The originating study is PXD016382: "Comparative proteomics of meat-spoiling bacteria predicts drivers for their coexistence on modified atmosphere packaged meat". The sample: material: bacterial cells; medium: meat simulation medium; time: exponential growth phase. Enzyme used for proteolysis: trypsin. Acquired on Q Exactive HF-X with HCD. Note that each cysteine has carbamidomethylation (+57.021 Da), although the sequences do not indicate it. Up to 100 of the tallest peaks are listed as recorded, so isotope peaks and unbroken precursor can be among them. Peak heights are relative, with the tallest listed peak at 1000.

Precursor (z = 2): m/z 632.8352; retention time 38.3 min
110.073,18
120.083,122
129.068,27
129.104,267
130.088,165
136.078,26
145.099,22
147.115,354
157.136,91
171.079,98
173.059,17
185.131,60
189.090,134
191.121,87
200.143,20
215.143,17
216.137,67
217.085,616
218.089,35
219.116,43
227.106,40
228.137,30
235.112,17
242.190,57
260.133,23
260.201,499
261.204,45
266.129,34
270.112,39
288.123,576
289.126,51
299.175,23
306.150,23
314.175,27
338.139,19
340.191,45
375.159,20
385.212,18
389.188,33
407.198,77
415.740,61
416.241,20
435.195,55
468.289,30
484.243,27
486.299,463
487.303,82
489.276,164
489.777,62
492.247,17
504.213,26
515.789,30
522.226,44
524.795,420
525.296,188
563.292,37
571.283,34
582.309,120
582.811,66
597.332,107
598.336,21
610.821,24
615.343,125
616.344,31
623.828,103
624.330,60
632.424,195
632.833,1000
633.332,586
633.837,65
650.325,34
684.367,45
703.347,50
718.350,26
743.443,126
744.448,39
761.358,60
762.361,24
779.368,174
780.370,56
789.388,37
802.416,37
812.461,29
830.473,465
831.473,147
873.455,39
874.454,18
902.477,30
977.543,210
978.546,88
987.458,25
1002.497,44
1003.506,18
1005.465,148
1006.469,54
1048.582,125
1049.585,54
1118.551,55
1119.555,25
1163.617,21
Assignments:
  147.115 y1
  260.201 y2
  486.299 y4
  615.343 y5
  743.443 y6
  830.473 y7
  415.740 y7 2+
  977.543 y8
  489.276 y8 2+
  1048.582 y9
  524.795 y9 2+
  1163.617 y10
  582.309 y10 2+
  217.085 b2
  288.123 b3
  435.195 b4
  522.226 b5
  650.325 b6
  779.368 b7
  1005.465 b9
  1118.551 b10
  129.104 y1-H2O
  130.088 y1-NH3
  242.190 y2-H2O
  468.289 y4-H2O
  597.332 y5-H2O
  812.461 y7-H2O
  515.789 y9-H2O 2+
  270.112 b3-H2O
  504.213 b5-H2O
  761.358 b7-H2O
  987.458 b9-H2O
  189.090 a2
  407.198 a4
  623.828 precursor-H2O 2+
  632.833 precursor 2+
  191.121 int(AF-CO)
  216.137 int(SK)
  219.116 int(AF)
  227.106 int(EP)
  235.112 int(FS)
  306.150 int(AFS)
  340.191 int(PEL)
  120.083 immonium F
  218.089 b2 M+1
  261.204 y2 M+1
  289.126 b3 M+1
  416.241 y7 2+ M+1
  487.303 y4 M+1
  489.777 y8 2+ M+1
  525.296 y9 2+ M+1
  582.811 y10 2+ M+1
  598.336 y5-H2O M+1
  616.344 y5 M+1
  624.330 precursor-H2O 2+ M+1
  633.332 precursor 2+ M+1
  633.837 precursor 2+ M+2
  744.448 y6 M+1
  762.361 b7-H2O M+1
  780.370 b7 M+1
  831.473 y7 M+1
  978.546 y8 M+1
  1006.469 b9 M+1
  1049.585 y9 M+1
  1119.555 b10 M+1
Call: TDAFSKEPELK
Confidence: firm
Modifications: none; Theoretical neutral mass: 1263.6347 Da; Mass error: +16.7 ppm; Share of listed intensity explained: 88%; From protein: 6-phosphogluconate dehydrogenase, decarboxylating (gndA, A0A1D2LDY5); Taxon: Brochothrix thermosphacta; Observed mass: 1263.656 Da; Termini: one end was not made by the enzyme